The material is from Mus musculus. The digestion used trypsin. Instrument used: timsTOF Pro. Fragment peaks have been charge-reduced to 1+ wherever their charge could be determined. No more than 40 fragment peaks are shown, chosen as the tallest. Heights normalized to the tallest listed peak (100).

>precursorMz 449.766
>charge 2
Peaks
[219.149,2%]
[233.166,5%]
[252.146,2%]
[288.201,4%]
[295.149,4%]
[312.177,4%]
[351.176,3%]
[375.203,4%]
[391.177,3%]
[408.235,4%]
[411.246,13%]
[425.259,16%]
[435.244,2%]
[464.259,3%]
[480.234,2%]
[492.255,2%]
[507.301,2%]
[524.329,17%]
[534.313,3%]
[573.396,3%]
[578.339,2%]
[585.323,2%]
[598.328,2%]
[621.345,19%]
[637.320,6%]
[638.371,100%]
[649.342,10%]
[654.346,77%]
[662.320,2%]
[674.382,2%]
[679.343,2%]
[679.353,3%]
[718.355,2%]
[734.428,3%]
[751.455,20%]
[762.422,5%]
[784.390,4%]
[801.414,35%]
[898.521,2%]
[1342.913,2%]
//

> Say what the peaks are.
| m/z | ion |
|---|---|
| 288.201 | y2+ |
| 425.259 | y3+ |
| 524.329 | y4+ |
| 638.371 | y5+ |
| 751.455 | y6+ |
| 375.203 | b3+ |
| 408.235 | y3-NH3+ |
| 507.301 | y4-NH3+ |
| 621.345 | y5-NH3+ |
| 734.428 | y6-NH3+ |
| 233.166 | a2+ |
| 898.521 | parent+ |
| 351.176 | int. NVH |
| 464.259 | int. INVH |

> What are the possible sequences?
FINVHLR
Assignment confidence: high, 99%

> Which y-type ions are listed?
y2, y3, y4, y5 and y6.

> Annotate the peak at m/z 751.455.
Assignment for m/z 751.455: y6+, i.e. the last 6 residues (INVHLR), charge 1+.